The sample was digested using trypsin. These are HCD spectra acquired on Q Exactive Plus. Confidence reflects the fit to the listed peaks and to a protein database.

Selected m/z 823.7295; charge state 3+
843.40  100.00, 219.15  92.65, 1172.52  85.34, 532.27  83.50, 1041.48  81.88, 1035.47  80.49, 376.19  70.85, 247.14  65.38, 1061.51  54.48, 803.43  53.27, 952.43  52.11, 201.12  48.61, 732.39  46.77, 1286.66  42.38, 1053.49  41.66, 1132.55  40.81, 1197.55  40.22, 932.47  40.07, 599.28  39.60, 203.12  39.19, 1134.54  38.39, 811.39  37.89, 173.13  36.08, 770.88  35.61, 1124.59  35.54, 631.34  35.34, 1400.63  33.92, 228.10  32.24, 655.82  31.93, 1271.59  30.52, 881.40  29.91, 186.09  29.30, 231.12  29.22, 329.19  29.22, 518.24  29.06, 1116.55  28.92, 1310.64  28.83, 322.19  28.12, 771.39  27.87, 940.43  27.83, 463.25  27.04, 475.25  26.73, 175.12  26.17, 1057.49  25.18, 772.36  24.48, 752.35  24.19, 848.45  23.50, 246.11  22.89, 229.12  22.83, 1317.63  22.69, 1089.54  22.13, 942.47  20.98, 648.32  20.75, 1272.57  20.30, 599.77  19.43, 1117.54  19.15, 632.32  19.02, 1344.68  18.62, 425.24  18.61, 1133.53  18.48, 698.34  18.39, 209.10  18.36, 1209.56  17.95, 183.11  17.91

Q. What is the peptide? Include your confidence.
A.
#1 VTVDHAEEATVGQAEEATVGQAEK (prob. 99%)

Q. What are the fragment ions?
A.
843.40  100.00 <?>, 219.15  92.65 <?>, 1172.52  85.34 <?>, 532.27  83.50 <y5>, 1041.48  81.88 <?>, 1035.47  80.49 <b10-H2O>, 376.19  70.85 <?>, 247.14  65.38 <?>, 1061.51  54.48 <y10>, 803.43  53.27 <y8>, 952.43  52.11 <b9>, 201.12  48.61 <b2>, 732.39  46.77 <y7>, 1286.66  42.38 <?>, 1053.49  41.66 <b10>, 1132.55  40.81 <y11>, 1197.55  40.22 <?>, 932.47  40.07 <y9>, 599.28  39.60 <?>, 203.12  39.19 <?>, 1134.54  38.39 <b11-H2O>, 811.39  37.89 <?>, 173.13  36.08 <a2>, 770.88  35.61 <?>, 1124.59  35.54 <?>, 631.34  35.34 <y6>, 1400.63  33.92 <?>, 228.10  32.24 <?>, 655.82  31.93 <?>, 1271.59  30.52 <?>, 881.40  29.91 <b8>, 186.09  29.30 <?>, 231.12  29.22 <?>, 329.19  29.22 <?>, 518.24  29.06 <b10-H2O^2>, 1116.55  28.92 <?>, 1310.64  28.83 <?>, 322.19  28.12 <?>, 771.39  27.87 <?>, 940.43  27.83 <?>, 463.25  27.04 <?>, 475.25  26.73 <y4>, 175.12  26.17 <?>, 1057.49  25.18 <?>, 772.36  24.48 <?>, 752.35  24.19 <b7>, 848.45  23.50 <?>, 246.11  22.89 <?>, 229.12  22.83 <?>, 1317.63  22.69 <y13>, 1089.54  22.13 <?>, 942.47  20.98 <?>, 648.32  20.75 <?>, 1272.57  20.30 <?>, 599.77  19.43 <?>, 1117.54  19.15 <?>, 632.32  19.02 <?>, 1344.68  18.62 <?>, 425.24  18.61 <?>, 1133.53  18.48 <?>, 698.34  18.39 <?>, 209.10  18.36 <?>, 1209.56  17.95 <?>, 183.11  17.91 <b2-H2O>

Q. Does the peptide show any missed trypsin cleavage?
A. None were missed.

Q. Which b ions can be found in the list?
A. b2, b7, b8, b9 and b10.

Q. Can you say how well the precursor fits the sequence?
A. By calculation the m/z is 823.7295, which means an error of 0.0 ppm.